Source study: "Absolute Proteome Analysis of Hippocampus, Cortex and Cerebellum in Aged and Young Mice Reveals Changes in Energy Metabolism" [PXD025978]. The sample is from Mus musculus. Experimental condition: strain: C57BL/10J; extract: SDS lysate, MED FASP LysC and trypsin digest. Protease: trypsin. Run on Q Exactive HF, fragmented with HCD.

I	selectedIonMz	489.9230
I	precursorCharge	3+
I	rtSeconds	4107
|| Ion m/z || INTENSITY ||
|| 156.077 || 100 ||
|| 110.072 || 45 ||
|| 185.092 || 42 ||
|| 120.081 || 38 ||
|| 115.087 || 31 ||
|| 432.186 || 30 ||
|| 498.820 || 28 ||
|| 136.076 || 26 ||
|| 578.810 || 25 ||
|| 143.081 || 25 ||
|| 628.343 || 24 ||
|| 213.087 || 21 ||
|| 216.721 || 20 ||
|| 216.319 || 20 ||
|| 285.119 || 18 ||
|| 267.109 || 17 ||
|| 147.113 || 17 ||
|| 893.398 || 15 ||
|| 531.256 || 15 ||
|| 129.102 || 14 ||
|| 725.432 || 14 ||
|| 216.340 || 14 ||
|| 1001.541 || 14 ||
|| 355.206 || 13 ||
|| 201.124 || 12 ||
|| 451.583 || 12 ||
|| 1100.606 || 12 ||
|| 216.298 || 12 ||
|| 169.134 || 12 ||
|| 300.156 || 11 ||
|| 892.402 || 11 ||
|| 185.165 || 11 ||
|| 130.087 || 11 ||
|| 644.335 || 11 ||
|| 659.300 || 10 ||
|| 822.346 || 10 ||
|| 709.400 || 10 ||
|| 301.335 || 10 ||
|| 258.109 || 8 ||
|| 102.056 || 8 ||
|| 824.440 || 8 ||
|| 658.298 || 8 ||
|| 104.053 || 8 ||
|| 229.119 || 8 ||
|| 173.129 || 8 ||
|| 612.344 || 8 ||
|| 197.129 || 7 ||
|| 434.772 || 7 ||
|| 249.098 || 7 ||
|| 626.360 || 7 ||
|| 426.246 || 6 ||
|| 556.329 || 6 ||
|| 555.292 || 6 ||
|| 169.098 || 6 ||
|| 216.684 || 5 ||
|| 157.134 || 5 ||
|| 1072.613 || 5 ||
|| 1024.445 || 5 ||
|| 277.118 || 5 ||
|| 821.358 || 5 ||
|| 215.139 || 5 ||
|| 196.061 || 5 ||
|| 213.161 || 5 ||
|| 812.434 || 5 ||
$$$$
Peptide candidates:
#1 DPVSRTPALVFEH (near certain, 99%)
Modified residues: none
Chemical formula: C66H102N18O20
Theoretical neutral mass: 1466.7518 Da
Precursor mass error: -3.1 ppm
Explained intensity: 49%
Bonds covered: 10 of 12
From protein: Casein kinase II subunit alpha (Csnk2a1, Q60737)
Position in protein: 103-115
Species: Mus musculus
Observed mass: 1466.747 Da
Termini: one end was not made by the enzyme
Order not shown by the fragments: S4-R5, P7-A8
Ions assigned:
102.06	E immonium
110.07	H immonium
120.08	F immonium
156.08	y1
169.10	internal-PA
169.13	internal-PV-28
185.09	a2
185.17	internal-LV-28
197.13	internal-PV
213.09	b2
213.16	internal-LV
267.11	y2-18
277.12	internal-FE
285.12	y2
426.25	internal-RTPA
432.19	y3
451.58	y12^3+
531.26	y4
555.29	b5
578.81	y10^2+
628.34	y11^2+
644.34	y5
812.43	y7